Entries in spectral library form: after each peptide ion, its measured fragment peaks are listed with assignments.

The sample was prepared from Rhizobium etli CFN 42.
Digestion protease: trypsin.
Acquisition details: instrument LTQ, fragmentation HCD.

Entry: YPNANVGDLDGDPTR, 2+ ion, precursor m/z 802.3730
129.11 = 3
136.08 = 10 immonium Y
175.12 = 13 y(1)
178.26 = 34
186.09 = 5 internal NA
212.10 = 15 internal PN
233.13 = 14 a(2)
261.12 = 13 b(2)
283.14 = 15 internal PNA
300.13 = 3 internal NAN
355.21 = 3 y(3)-H2O
356.19 = 5 y(3)-NH3
356.24 = 3
358.14 = 4 b(3)-NH3
373.22 = 90 y(3)
375.17 = 10 b(3)
380.16 = 5
391.17 = 7
397.18 = 12 internal PNAN
418.21 = 6 a(4)
446.21 = 11 b(4)
479.23 = 6
490.24 = 3
496.25 = 12 internal PNANV
515.23 = 5
543.22 = 10 b(5)-NH3
545.27 = 27 y(5)
560.25 = 13 b(5)
614.30 = 5
631.32 = 7 a(6)
642.29 = 6 b(6)-NH3
659.32 = 12 b(6)
660.30 = 9 y(6)
709.39 = 6
709.88 = 13
712.33 = 7 y(14)-NH3²⁺
720.84 = 30 y(14)²⁺
773.38 = 22 y(7)
774.48 = 9
793.37 = 4 parent-H2O²⁺
793.86 = 15 parent-NH3²⁺
809.49 = 3
831.36 = 5 b(8)
888.41 = 9 y(8)
901.47 = 4
945.43 = 100 y(9)
955.42 = 3
1044.50 = 31 y(10)
1054.49 = 3
1059.48 = 5 b(10)
1068.46 = 3
1099.60 = 7
1113.46 = 3
1141.52 = 5 y(11)-NH3
1158.54 = 43 y(11)
1212.54 = 4
1212.68 = 3
1214.50 = 4 b(12)-NH3
1229.58 = 29 y(12)
1231.53 = 14 b(12)
1326.60 = 5 y(13)-NH3
1343.62 = 33 y(13)
1354.59 = 5
1440.68 = 3 y(14)
Certainty: 99%

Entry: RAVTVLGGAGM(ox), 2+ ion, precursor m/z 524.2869
129.11 = 13
143.12 = 25
157.13 = 8
159.08 = 28 y(2)-CH4SO
166.05 = 73 y(1)
169.13 = 11
171.11 = 34
175.12 = 30
178.26 = 26
201.12 = 11
223.08 = 100 y(2)
228.14 = 74 internal LGG
233.13 = 14
242.11 = 7
262.15 = 31
283.14 = 11
288.20 = 18
294.11 = 19 y(3)
313.22 = 69
316.10 = 7
327.22 = 7 b(3)
341.22 = 41
351.13 = 11 y(4)
377.73 = 8 b(8)²⁺
390.15 = 9
408.16 = 27 y(5)
418.20 = 10
426.31 = 13
442.28 = 19
459.74 = 19
483.28 = 10
487.23 = 90
492.29 = 13 parent-CH4SO²⁺
499.34 = 12 a(5)
515.28 = 31 parent-H2O²⁺
521.24 = 10 y(6)
527.33 = 30 b(5)
593.25 = 40
594.23 = 18
600.31 = 96
612.42 = 16 a(6)
630.33 = 14
634.30 = 11
640.42 = 56 b(6)
671.39 = 13
697.44 = 26 b(7)
706.33 = 35
713.40 = 12
722.35 = 21
727.41 = 8
735.91 = 7
754.46 = 43 b(8)
770.42 = 51
797.50 = 45 a(9)
802.38 = 8
818.47 = 7
825.50 = 86 b(9)
827.44 = 95
854.53 = 9 a(10)
864.39 = 7
876.44 = 17
882.52 = 74 b(10)
915.45 = 7
933.46 = 36
Certainty: 99%

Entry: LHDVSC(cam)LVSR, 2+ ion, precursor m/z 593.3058
110.07 = 10 immonium H
129.11 = 13
159.08 = 3
166.06 = 12
173.13 = 5
175.12 = 11 y(1)
178.13 = 3
178.26 = 13
178.27 = 2
201.12 = 4
210.09 = 3
223.16 = 12 a(2)
228.10 = 11
229.17 = 3
234.12 = 15
240.14 = 5
246.11 = 2
246.16 = 5
251.15 = 49 b(2)
253.09 = 7 internal HD
257.17 = 3
259.22 = 7
262.15 = 3 y(2)
298.14 = 2
316.15 = 3
321.17 = 3
341.18 = 3
348.17 = 3 b(3)-H2O
366.18 = 16 b(3)
374.21 = 3
456.29 = 7 y(4)-H2O
465.25 = 4 b(4)
475.23 = 4
513.32 = 25
527.76 = 2 y(9)-H2O²⁺
536.77 = 54 y(9)²⁺
541.76 = 3
575.79 = 9
584.35 = 16
584.82 = 2
590.25 = 5
634.34 = 4 y(5)
657.38 = 3
695.39 = 4
702.35 = 2
703.35 = 6
712.41 = 16
721.37 = 22 y(6)
723.43 = 4
728.42 = 3
810.40 = 2
820.44 = 24 y(7)
827.44 = 31
829.46 = 2
866.40 = 16
897.42 = 6
898.42 = 11
917.45 = 3 y(8)-H2O
935.47 = 100 y(8)
940.53 = 5
944.49 = 3
984.54 = 4
1027.56 = 6
1028.55 = 3
Certainty: 99%

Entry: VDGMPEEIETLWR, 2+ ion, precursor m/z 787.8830
129.11 = 17
130.29 = 3
146.14 = 2
175.12 = 7 y(1)
178.26 = 14
187.11 = 2 a(2)
199.11 = 3 internal PE-CO
201.12 = 2
215.10 = 6 b(2)
227.10 = 7 internal PE
253.12 = 2
259.22 = 10
272.13 = 44 b(3)
285.16 = 2
287.22 = 4
303.14 = 7
303.18 = 2
304.10 = 2 internal DGM
309.16 = 7
327.17 = 16
356.15 = 6 internal PEE
361.20 = 2 y(2)
375.17 = 3 a(4)
402.24 = 9
403.17 = 2 b(4)
416.22 = 6
417.23 = 6
469.23 = 2 internal PEEI
474.27 = 2
515.29 = 3
516.30 = 5
559.79 = 2
575.33 = 6 y(4)
577.80 = 2 y(9)-H2O²⁺
585.37 = 4
586.80 = 25 y(9)²⁺
603.32 = 2
674.35 = 4
704.38 = 10 y(5)
745.39 = 7
773.44 = 2
782.11 = 2
817.46 = 8 y(6)
839.45 = 2
858.47 = 4
859.48 = 6
916.47 = 2
928.49 = 2 y(7)-H2O
929.51 = 6
930.51 = 8
946.50 = 15 y(7)
986.61 = 2
1016.54 = 2
1029.55 = 2
1038.06 = 4
1058.55 = 8
1059.56 = 16
1075.55 = 11 y(8)
1171.64 = 4
1172.60 = 100 y(9)
1194.61 = 4
1345.76 = 2
1360.66 = 4 y(11)
1475.68 = 2 y(12)
Certainty: 99%